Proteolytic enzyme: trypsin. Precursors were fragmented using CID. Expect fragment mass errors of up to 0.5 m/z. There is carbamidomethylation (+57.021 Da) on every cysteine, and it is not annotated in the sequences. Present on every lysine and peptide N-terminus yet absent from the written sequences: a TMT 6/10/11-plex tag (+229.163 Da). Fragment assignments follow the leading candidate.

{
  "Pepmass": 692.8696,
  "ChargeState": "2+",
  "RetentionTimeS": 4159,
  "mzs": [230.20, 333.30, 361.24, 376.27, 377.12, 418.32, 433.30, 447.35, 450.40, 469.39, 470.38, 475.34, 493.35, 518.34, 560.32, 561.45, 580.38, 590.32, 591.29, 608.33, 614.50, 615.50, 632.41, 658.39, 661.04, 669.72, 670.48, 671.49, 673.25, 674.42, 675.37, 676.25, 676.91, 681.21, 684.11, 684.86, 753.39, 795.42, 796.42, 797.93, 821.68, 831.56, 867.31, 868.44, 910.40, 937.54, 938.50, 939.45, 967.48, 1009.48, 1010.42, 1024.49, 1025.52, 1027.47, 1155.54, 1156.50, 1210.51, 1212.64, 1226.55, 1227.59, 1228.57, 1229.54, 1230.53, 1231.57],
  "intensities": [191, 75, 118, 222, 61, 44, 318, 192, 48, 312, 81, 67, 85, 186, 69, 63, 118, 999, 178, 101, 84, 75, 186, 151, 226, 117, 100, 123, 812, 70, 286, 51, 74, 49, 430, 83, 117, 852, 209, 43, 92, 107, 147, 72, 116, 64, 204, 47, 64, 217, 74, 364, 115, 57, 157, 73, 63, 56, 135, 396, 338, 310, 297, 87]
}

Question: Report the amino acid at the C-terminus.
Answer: Lysine (K)

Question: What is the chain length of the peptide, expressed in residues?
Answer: The peptide has 9 residues.

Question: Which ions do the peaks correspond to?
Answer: 376.27 [y1], 447.35 [y2], 518.34 [y3], 632.41 [y4], 795.42 [y5], 910.40 [y6], 967.48 [y7], 1024.49 [y8], 361.24 [b1], 418.32 [b2], 475.34 [b3], 590.32 [b4], 753.39 [b5], 867.31 [b6], 938.50 [b7], 1009.48 [b8], 333.30 [a1], 684.11 [precursor-H2O++], 377.12 [y1 iso1], 591.29 [b4 iso1], 796.42 [y5 iso1], 868.44 [b6 iso1], 939.45 [b7 iso1], 1010.42 [b8 iso1], 1025.52 [y8 iso1]

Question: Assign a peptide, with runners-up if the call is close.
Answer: MGGDYNAAK
P(correct): 99%

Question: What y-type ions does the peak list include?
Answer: y1, y2, y3, y4, y5, y6, y7 and y8.

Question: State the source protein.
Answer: Ectonucleoside triphosphate diphosphohydrolase 4 (ENTPD4, Q9Y227), residues 444 to 452.

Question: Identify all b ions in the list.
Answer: b1, b2, b3, b4, b5, b6, b7 and b8.

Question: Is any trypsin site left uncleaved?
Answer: None present.